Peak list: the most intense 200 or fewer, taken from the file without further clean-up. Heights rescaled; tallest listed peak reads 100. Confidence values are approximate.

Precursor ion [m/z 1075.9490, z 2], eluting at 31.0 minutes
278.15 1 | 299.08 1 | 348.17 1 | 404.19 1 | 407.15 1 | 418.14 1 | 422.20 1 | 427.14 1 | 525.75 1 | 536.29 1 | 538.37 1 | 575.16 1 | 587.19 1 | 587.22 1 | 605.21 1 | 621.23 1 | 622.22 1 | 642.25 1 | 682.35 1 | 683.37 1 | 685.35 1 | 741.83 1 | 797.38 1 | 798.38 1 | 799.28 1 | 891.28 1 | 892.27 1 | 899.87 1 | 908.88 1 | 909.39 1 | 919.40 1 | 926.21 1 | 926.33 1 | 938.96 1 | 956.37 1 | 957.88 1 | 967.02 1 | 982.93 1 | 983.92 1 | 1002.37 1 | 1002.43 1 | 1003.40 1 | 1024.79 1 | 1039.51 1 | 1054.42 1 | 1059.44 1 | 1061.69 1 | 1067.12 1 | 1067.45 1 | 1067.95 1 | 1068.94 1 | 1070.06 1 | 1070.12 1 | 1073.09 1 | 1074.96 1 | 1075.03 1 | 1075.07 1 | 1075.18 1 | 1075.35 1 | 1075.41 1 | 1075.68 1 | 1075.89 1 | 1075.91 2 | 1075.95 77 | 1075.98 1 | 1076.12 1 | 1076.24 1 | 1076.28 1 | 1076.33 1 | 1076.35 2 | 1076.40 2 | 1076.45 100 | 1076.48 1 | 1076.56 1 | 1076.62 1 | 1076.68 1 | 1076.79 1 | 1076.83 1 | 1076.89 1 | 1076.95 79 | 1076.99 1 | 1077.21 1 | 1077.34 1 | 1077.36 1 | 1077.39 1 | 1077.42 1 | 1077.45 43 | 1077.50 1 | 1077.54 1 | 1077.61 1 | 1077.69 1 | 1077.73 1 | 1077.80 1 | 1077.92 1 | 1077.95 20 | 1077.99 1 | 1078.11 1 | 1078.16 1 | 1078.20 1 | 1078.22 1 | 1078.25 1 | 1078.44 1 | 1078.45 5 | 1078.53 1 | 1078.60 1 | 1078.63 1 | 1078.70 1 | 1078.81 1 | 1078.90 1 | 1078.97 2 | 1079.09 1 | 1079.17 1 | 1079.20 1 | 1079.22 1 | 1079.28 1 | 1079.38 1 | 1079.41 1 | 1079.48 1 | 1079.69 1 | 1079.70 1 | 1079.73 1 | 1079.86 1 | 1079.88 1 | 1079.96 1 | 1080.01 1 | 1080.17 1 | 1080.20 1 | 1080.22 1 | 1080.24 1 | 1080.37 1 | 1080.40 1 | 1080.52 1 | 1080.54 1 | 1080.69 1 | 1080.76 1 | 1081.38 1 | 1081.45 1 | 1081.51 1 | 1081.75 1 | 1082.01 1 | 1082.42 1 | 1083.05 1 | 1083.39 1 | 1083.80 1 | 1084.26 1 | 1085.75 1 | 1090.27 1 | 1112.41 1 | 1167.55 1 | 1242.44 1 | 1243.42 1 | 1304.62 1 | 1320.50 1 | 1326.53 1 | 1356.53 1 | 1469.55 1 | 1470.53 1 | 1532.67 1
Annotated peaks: 278.15 (y2), 422.20 (y4), 682.35 (y6), 797.38 (y7), 1039.51 (y9), 1167.55 (y10), 1304.62 (y11), 982.93 (y16++), 1112.41 (b9), 621.23 (b10++), 1469.55 (b12), 908.88 (b15++), 404.19 (y4-H2O), 909.39 (y15-H2O++), 427.14 (b4-NH3), 899.87 (b15-H2O++), 1067.45 (precursor-NH3++), 1075.95 (precursor++), 1067.95 (precursor-NH3++ 13C)
Sequence: GEEQC(+57.02)QDHQELDFISGMK
Match probability: 99%
Modified residues: carbamidomethylation on C5; Molecular formula: C88H135N25O34S2; Calculated mass: 2149.9045 Da; Mass error: -9.8 ppm; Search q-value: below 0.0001; Observed mass: 2149.883 Da; Residues whose order the peaks leave open: G1-E2, E3-D7, F13-I14, M17-K18

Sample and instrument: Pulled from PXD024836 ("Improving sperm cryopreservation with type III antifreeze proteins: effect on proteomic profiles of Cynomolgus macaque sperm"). The sample: organism: Macaca fascicularis; material: sperm. Digest: trypsin. These spectra were measured on timsTOF Pro.